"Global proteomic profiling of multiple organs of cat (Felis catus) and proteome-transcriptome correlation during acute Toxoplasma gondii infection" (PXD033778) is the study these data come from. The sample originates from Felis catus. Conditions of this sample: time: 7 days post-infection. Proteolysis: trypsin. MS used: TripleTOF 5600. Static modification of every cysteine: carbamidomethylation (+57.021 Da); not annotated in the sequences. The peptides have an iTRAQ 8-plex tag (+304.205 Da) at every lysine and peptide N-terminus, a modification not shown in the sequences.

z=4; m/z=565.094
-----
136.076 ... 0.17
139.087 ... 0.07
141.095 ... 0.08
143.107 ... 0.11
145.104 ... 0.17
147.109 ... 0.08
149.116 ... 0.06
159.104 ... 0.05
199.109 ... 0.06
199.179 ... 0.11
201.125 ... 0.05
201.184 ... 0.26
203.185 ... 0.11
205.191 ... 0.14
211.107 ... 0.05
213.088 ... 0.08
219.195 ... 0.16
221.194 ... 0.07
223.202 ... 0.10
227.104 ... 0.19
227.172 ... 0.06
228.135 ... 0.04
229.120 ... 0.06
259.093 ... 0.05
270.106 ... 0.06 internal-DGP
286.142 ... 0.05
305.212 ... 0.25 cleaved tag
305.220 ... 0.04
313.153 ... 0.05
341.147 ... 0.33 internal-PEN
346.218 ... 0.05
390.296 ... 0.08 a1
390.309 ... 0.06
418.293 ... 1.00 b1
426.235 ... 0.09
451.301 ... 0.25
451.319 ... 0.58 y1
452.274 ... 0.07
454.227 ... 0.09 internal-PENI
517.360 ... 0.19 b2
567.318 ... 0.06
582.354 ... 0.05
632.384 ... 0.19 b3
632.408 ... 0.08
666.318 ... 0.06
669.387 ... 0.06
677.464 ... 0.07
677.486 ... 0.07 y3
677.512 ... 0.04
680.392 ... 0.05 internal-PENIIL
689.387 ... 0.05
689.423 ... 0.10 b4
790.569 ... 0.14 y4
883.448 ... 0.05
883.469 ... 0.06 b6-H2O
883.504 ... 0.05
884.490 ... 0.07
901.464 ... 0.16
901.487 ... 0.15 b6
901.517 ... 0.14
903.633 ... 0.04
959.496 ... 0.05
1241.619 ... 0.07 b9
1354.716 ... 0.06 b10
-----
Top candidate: IVDGPDPENIILILK, confident, 99%
Calculated mass: 2256.3554 Da
Source protein: J domain-containing protein (DNAJC13, A0ABI8A840)
Position in protein: 1366-1380